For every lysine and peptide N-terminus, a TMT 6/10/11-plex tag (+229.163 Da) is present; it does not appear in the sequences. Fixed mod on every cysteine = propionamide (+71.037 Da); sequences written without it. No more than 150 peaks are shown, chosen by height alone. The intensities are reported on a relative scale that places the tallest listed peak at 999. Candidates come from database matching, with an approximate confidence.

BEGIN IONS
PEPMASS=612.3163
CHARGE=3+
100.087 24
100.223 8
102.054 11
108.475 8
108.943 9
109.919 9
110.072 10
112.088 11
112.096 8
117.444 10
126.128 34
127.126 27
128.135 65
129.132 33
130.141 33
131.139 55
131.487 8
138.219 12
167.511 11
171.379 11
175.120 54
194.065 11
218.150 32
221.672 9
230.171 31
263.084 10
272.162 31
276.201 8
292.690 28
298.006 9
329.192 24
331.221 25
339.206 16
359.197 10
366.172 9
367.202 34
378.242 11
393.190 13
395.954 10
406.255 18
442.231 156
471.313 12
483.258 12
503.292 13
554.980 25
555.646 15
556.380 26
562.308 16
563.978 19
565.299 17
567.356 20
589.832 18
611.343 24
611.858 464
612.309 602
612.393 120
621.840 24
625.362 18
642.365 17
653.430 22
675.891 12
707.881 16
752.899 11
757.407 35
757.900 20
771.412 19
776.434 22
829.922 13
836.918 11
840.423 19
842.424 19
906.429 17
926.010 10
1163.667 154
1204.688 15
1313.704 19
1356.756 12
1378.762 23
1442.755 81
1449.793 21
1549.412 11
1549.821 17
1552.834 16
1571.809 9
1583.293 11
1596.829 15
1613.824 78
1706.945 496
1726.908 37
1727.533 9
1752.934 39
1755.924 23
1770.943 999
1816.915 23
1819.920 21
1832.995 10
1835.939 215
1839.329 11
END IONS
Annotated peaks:
y(1) +R	175.120
y(3) +AM(ox)	393.190
y(8)	906.429
b(1) +T	331.221
b(3)++ +PR	292.690
b(8)++	565.299
b(9)++ +L	621.840
b(10) +A	1313.704
b(11) +E	1442.755
b(12)++ +A	757.407
y(3)-CH4SO	329.192
b(3)-NH3	567.356
b(11)-CH4SO	1378.762
b(12)-CH4SO	1449.793
b(13)-CH4SO	1596.829
a(3)	556.380
immonium E	102.054
immonium R-NH3	112.088
cleaved tag	230.171
tag reporter	126.128
tag reporter	127.126
tag reporter	128.135
tag reporter	129.132
tag reporter	130.141
tag reporter	131.139
Hits:
1. TPRPM(ox)TAELAEAM(ox)R (90%)
Mods: oxidation on M5 and oxidation on M13
Molecular formula: C73[13C]4H132N21[15N]O25S2
Bonds covered: 9 of 13
Protein match: Contactin-associated protein 1 (Cntnap1, O54991)
Observed mass: 1833.927 Da
Order not fixed by the main ion series: P2-R3, P4-T6, A7-E8

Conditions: Derived from Mus musculus. Protease: trypsin. Recorded on LTQ Orbitrap Velos. The software merged each recognised isotope cluster into one peak at charge 1.